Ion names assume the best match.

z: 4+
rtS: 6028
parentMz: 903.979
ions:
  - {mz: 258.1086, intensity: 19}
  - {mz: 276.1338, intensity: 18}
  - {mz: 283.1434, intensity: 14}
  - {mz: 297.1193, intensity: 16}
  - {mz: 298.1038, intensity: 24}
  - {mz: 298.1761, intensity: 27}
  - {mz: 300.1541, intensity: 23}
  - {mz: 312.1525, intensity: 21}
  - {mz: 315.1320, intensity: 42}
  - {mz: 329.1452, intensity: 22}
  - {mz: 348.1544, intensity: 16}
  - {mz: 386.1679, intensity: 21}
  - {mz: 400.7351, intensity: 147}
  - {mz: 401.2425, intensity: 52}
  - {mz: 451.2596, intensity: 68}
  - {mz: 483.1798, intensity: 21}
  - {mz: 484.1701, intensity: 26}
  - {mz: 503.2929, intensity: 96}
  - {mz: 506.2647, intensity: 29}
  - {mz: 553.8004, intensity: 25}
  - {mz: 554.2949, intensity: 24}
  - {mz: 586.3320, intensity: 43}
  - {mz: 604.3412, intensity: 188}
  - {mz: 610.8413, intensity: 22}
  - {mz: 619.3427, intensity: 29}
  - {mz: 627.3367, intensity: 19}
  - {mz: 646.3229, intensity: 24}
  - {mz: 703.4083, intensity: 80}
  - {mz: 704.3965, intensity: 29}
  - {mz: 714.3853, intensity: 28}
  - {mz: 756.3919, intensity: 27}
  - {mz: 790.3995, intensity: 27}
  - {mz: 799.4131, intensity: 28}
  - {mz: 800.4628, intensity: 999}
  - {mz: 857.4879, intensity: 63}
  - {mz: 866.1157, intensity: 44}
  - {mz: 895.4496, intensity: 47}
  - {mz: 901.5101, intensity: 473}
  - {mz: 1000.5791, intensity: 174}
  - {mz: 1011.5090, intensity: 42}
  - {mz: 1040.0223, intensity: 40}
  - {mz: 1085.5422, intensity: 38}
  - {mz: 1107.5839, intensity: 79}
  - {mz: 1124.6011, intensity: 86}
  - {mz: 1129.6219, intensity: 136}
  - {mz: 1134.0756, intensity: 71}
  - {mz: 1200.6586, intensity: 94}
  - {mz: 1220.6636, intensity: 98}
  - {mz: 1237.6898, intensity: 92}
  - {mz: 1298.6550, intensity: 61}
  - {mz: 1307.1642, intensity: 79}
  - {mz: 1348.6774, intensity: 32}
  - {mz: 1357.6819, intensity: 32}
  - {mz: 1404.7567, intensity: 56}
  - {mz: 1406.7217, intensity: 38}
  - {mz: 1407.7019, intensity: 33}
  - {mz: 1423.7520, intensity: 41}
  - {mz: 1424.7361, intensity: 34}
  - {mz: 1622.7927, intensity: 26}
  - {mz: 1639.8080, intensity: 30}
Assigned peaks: {"y5": 503.29, "y6 +T": 604.34, "y7 +V": 703.41, "y8 +P": 800.46, "y8^2+": 400.74, "y9 +T": 901.51, "y9^2+": 451.26, "y10 +V": 1000.58, "y11 +E": 1129.62, "y12 +A": 1200.66, "y14 +GF": 1404.76, "b3 +QDA": 315.13, "b4 +A": 386.17, "b10^2+": 506.26, "b11 +L": 1124.60, "b12 +I": 1237.69, "b12^2+": 619.34, "b14 +GE": 1423.75, "b25^2+": 1307.16, "y6-18": 586.33, "b3-18": 297.12, "b3-17": 298.10, "b5-18": 483.18, "b5-17": 484.17, "b11-17": 1107.58, "b11-18^2+": 553.80, "b11-17^2+": 554.29, "b12-17": 1220.66, "b12-17^2+": 610.84, "b14-17": 1406.72, "b16-17": 1622.79, "b20-17^2+": 1040.02, "b25-17^2+": 1298.66, "internal EQ": 258.11, "internal GFA": 276.13, "internal VTP": 298.18, "internal IGE": 300.15, "internal AEQ": 329.15, "internal FAE": 348.15}
Call: QDAADAALRVLIGESEKAEQLGFAEVTPVTGASLR (90%)
Chemical formula: C156H258N44O54
Calculated monoisotopic mass: 3611.8795 Da
Bond coverage: 15 of 34
From protein: Double-stranded RNA-specific adenosine deaminase (Adar, Q99MU3)
Species: Mus musculus
Order not fixed by the main ion series: Q1-A3, D5-V10, G13-E14, S15-L21, G22-F23, G31-R35

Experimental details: The sample was taken from Mus musculus. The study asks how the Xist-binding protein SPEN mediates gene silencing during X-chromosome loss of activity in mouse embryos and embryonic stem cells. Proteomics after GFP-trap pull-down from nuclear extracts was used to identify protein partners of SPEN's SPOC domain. Recorded for this sample: material: nuclear extract; extract: GFP-trap immunoprecipitate. Digestion of the proteins employed trypsin. Fragmentation was carried out by HCD, with Q Exactive HF-X as the instrument.